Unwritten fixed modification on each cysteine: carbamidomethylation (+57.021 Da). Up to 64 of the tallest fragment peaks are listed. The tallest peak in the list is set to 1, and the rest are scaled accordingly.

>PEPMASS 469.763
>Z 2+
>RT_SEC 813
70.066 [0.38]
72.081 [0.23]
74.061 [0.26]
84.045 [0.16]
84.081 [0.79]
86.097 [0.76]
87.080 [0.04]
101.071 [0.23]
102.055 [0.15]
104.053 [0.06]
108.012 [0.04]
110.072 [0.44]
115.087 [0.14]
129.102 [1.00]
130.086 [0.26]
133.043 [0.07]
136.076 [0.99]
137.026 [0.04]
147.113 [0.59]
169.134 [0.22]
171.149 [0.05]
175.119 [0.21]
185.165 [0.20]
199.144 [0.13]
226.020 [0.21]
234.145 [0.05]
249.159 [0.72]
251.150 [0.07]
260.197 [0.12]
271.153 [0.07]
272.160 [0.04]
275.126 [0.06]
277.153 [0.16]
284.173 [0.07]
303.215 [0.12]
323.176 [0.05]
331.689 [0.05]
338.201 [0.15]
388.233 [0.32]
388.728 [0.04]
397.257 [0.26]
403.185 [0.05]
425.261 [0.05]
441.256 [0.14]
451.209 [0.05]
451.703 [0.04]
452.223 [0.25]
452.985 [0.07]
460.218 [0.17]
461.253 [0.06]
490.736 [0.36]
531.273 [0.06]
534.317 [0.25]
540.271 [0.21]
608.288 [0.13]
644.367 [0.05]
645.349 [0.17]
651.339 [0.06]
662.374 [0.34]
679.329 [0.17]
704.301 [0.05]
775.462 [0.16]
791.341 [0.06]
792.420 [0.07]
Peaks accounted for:
y1 147.113
y2 260.197
y3 397.257
y4 534.317
y5 662.374
y5++ 331.689
y6 775.462
y6++ 388.233
b2 277.153
b5 679.329
b6 792.420
y1-H2O 129.102
y1-NH3 130.086
y5-NH3 645.349
y5-NH3++ 323.176
a2 249.159
a5 651.339
p-NH3++ 461.253
int HI 251.150
int HH 275.126
int QHH 403.185
immonium Q-NH3 84.045
immonium K-NH3 84.081
immonium L/I 86.097
immonium Q 101.071
immonium H 110.072
immonium Y 136.076
Putative IDs: {"YLQHHIK": "confident, 99%"}
Modified residues: none; Formula: C44H67N13O10; Theoretical neutral mass: 937.5134 Da; Explained intensity: 64%; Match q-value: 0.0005; Protein: E3 ubiquitin-protein ligase ZFP91 (ZFP91, Q96JP5); Position in protein: 327-333; Taxon: Homo sapiens; Stretches of unproven order: none

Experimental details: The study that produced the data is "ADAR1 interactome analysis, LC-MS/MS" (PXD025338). The sample derives from Homo sapiens. Recorded for this sample: strain: HEK-293T; material: cells. The protease used was trypsin. The measurements used Q Exactive as the mass spectrometer and HCD for fragmentation.